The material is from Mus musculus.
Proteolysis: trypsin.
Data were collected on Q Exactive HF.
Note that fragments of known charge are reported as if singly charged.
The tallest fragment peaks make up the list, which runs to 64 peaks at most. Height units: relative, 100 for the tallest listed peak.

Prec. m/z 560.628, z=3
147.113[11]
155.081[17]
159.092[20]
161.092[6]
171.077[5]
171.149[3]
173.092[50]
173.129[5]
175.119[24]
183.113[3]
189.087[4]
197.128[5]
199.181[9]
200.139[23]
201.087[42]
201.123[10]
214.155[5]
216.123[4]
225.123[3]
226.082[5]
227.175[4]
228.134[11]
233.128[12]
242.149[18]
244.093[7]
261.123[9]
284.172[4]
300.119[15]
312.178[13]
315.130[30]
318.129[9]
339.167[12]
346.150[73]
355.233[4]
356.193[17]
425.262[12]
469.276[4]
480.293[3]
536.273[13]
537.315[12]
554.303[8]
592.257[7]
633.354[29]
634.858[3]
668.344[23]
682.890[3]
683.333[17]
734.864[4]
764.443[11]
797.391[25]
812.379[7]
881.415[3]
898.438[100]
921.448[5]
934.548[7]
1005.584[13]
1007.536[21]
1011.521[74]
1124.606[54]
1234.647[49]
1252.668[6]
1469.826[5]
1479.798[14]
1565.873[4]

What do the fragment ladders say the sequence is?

Given a precursor m/z of 560.628 and a charge of 3+, the neutral mass equals 1678.862 Da.

Reading the y ions from the C-terminus, with water plus a proton (19.018) as the start:
y1 175.119: +156.101 = R
y2 312.178: +137.059 = H
y3 425.262: +113.084 = L/I
y4 554.303: +129.041 = E
y5 668.344: +114.041 = N
y6 797.391: +129.047 = E
y7 898.438: +101.047 = T
y8 1011.521: +113.083 = L/I
y9 1124.606: +113.085 = L/I
y10 1252.668: +128.062 = Q
y12 1479.798: +227.130 = a gap that fits A + R, or L/I + N, or Q + V (order open)
Last y ion to whole peptide (MH+): 200.07 = a gap that fits A + E, or C + P (order open)

Beginning at a proton (1.007), read the b ions from the N-terminus:
b2 201.087: +200.080 = a gap that fits A + E, or C + P (order open)
b3 315.130: +114.043 = N

Joining the ladders at b 315.130 and y 1252.668: 113.08 = L/I

That gives [200.080]NLQLLTENELHR; these steps do not settle the rest. Mass does not tell L from I, so L stands for either.

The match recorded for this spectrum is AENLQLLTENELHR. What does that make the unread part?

AE accounts for the 200.080 gap (calc. 200.080).
The whole peptide comes to 1678.864 Da, against 1678.862 measured.

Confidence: 99%
Marked peaks: y7 at 898.438; y8 at 1011.521; y9 at 1124.606; a2 at 173.092; y10-18 at 1234.647; b2 at 201.087; b3 at 315.130; y6 at 797.391; y1 at 175.119; y5 at 668.344; internal NL-28 at 200.139; internal LQ at 242.149; internal NLQ at 356.193; y12 at 1479.798; y2 at 312.178; y3 at 425.262; internal NL at 228.134; internal LL-28 at 199.181; y4 at 554.303; internal EN at 244.093; y10 at 1252.668; internal LQ-28 at 214.155; internal EN-18 at 226.082; internal NLQL at 469.276; internal LQL at 355.233; internal LL at 227.175; y7-17 at 881.415